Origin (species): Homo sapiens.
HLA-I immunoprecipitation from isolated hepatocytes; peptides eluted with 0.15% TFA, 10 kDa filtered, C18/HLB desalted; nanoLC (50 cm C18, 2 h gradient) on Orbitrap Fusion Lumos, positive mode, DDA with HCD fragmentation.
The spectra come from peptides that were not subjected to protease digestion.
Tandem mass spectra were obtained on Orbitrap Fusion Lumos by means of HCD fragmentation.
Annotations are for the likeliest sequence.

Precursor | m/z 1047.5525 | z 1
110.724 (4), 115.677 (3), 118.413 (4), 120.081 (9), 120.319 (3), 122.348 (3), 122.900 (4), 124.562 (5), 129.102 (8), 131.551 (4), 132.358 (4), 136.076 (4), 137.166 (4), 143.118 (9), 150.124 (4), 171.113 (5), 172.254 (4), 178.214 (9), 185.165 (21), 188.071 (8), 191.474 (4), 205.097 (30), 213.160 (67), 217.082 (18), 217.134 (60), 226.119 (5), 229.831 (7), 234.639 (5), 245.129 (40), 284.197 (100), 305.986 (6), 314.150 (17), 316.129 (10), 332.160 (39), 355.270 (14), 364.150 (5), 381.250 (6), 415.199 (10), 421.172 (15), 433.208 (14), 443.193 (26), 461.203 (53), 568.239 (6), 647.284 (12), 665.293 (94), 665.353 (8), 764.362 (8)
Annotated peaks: y1 at 205.097; y3 at 421.172; y4 at 568.239; y5 at 665.293; y6 at 764.362; b2 at 213.160; b3 at 284.197; y2-H2O at 316.129; y5-H2O at 647.284; a2 at 185.165; int(VA-CO) at 143.118; int(VA) at 171.113; int(SE) at 217.082; int(PF-CO) at 217.134; int(PF) at 245.129; int(PFS-H2O) at 314.150; int(PFS) at 332.160; int(FSE) at 364.150; int(PFSE) at 461.203; Imm-F at 120.081
Call: IVAVPFSEW 0.99
Formula: C52H74N10O13
Bonds covered: 6 of 8
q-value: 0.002
Source protein: Nuclear receptor coactivator 4 (NCOA4, Q13772)
Position in protein: 196-204
Precursor neutral mass: 1046.545 Da